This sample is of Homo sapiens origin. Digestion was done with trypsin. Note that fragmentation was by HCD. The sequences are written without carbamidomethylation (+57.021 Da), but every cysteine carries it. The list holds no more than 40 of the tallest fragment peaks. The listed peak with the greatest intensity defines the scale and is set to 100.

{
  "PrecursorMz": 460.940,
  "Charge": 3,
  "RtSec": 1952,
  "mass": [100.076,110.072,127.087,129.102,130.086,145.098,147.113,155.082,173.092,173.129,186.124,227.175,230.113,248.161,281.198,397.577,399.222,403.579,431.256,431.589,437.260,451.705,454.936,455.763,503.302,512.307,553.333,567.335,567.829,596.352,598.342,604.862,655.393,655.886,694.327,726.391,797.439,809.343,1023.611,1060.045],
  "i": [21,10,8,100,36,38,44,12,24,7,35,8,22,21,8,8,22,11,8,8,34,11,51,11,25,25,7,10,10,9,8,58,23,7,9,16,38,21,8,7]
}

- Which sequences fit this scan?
  * ATGKLIAQGRHTK - 0.99

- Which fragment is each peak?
  y1 (147.11), y2 (248.16), y5 (598.34), y6 (726.39), y7 (797.44), y7²⁺ (399.22), y8²⁺ (455.76), y9 (1023.61), y9²⁺ (512.31), y11²⁺ (604.86), y11³⁺ (403.58), y12²⁺ (655.39), y12³⁺ (437.26), b2 (173.09), b3 (230.11), b11²⁺ (567.34), y1-H2O (129.10), y1-NH3 (130.09), y9-H2O²⁺ (503.30), y11-NH3²⁺ (596.35), b2-H2O (155.08), a2 (145.10), parent-H2O³⁺ (454.94), internal GK (186.12), internal LI (227.18), immonium H (110.07)